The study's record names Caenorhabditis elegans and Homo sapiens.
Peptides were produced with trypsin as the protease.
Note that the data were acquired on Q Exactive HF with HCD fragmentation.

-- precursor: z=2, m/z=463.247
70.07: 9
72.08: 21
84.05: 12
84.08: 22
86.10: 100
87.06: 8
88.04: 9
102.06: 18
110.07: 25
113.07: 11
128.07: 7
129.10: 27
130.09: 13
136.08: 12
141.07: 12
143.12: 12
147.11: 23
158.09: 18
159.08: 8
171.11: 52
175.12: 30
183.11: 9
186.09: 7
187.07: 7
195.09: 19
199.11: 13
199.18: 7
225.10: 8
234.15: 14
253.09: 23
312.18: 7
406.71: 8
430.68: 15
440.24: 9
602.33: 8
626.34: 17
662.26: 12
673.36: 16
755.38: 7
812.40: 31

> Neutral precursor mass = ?
Evaluating 2 × (m/z − 1.00728) gives 924.479 Da.

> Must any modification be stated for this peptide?
None to report.

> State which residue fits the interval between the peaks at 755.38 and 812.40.
A gap of 57.02 fits glycine (G), residue mass 57.02.

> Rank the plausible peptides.
IGESVQHR
Confidence: 99%
Next best: none close

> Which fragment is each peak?
175.12 = y1, 312.18 = y2, 440.24 = y3, 626.34 = y5, 755.38 = y6, 812.40 = y7, 406.71 = y7 2+, 171.11 = b2, 158.09 = y1-NH3, 143.12 = a2, 159.08 = int(GE-CO), 187.07 = int(GE), 72.08 = V immonium, 84.05 = E-H2O immonium, 86.10 = L/I immonium, 102.06 = E immonium, 110.07 = H immonium

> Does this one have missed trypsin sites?
None were missed.